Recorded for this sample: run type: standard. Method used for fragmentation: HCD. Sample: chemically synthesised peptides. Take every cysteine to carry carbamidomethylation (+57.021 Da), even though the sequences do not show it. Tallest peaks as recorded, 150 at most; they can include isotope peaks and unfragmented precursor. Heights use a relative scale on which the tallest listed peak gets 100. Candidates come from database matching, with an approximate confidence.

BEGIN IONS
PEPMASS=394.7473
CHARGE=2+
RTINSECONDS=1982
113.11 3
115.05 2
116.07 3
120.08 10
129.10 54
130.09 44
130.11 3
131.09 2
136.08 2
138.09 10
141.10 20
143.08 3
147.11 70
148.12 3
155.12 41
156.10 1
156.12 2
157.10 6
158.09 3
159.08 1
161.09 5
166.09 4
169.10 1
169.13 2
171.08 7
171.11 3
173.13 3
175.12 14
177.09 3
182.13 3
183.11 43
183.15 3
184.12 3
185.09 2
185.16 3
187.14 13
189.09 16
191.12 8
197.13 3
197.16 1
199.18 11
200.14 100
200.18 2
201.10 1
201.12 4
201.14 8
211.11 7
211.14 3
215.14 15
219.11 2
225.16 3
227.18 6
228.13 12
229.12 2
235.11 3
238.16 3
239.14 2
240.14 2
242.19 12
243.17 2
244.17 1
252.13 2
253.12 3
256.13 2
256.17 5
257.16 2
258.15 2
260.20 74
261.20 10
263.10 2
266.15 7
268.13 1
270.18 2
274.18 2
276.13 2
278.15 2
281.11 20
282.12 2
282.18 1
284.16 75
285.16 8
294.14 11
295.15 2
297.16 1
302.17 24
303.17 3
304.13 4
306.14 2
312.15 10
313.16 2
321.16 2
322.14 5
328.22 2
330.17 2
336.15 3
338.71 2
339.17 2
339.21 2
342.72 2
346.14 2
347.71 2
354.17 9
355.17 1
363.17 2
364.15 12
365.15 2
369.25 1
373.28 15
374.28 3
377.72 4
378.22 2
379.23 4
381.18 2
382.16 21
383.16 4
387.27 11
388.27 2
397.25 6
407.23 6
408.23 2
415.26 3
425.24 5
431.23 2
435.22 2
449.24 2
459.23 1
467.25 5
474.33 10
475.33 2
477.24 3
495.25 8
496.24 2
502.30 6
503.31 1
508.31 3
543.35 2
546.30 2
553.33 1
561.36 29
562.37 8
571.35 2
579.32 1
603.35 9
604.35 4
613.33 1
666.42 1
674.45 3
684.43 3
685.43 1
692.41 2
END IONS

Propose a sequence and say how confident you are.
NLSTILK - secure, 99%

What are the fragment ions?
y1-18: 129.10
y1-17: 130.09
y1-18 isotope: 130.11
y1-17 isotope: 131.09
y1: 147.11
y1 isotope: 148.12
a2: 200.14
b2-17: 211.11
b2: 228.13
y2-18: 242.19
y2-17: 243.17
y2: 260.20
y2 isotope: 261.20
int LST-18: 284.16
int LST-18 isotope: 285.16
b3-18: 297.16
int LST: 302.17
int LST isotope: 303.17
int TIL: 328.22
y3: 373.28
y3 isotope: 374.28
int LSTI: 415.26
y4: 474.33
y4 isotope: 475.33
y5-18: 543.35
y5: 561.36
y5 isotope: 562.37
y6: 674.45